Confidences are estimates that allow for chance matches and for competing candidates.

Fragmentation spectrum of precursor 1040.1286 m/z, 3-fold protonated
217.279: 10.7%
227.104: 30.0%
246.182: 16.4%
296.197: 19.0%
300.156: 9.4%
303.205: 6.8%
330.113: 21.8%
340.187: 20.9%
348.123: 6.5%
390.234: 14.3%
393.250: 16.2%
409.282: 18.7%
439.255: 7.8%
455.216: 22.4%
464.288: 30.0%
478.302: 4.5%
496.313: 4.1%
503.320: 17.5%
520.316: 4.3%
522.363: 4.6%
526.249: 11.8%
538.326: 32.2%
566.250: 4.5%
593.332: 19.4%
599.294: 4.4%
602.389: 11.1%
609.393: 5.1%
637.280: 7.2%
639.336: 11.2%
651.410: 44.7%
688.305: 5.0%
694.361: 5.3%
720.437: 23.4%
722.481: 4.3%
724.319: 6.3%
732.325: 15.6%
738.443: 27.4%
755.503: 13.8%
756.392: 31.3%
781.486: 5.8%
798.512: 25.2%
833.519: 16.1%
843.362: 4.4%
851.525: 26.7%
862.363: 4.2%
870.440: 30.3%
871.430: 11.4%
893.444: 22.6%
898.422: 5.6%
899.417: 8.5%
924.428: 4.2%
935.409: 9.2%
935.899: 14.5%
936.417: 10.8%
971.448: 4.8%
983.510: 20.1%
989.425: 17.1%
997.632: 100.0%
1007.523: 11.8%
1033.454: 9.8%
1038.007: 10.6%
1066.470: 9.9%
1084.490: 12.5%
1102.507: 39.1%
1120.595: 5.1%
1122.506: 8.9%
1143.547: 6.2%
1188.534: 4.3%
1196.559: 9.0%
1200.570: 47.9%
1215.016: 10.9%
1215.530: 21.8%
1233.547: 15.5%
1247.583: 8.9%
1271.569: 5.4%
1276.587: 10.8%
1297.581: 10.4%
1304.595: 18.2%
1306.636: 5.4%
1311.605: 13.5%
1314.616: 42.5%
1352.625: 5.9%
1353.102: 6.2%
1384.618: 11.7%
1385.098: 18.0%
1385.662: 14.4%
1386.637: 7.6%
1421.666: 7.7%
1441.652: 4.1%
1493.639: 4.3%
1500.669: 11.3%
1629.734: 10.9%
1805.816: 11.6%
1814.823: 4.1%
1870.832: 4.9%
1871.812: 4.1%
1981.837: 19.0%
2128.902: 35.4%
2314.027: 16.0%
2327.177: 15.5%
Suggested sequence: MKEDEVEQLMAGQEDANGC[+57.0215]INYEAFVK - 0.99
Modified residues: carbamidomethylation on C19
Calculated mass: 3117.3729 Da
Precursor mass error: -2.9 ppm
Share of listed intensity explained: 32%
Protein match: Atrial myosin light chain (myl13, Q7ZUB0)
Protein positions: 155-181
Protein's organism: Danio rerio
Measured neutral mass: 3117.364 Da
Fragment annotation: y2 246.18, y3 393.25, y4 464.29, y5 593.33, y6 756.39, y7 870.44, y8 983.51, y9 1143.55, y10 1200.57, y11 1314.62, y12 1385.66, y13 1500.67, y14 1629.73, y16 1814.82, b6 732.33, b8 989.43, b9 1102.51, b10 1233.55, b11 1304.60, y11-NH3 1297.58, b7-H2O 843.36, b9-H2O 1084.49, b10-H2O 1215.53, a11 1276.59

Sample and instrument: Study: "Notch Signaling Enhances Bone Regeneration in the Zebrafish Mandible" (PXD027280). Source species: Danio rerio. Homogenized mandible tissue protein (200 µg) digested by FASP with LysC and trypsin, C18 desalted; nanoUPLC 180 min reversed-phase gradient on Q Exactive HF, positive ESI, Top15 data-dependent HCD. Enzyme: trypsin. Recorded on Q Exactive HF. Multiply charged fragments may be listed at their singly charged m/z, since the data were charge-deconvoluted.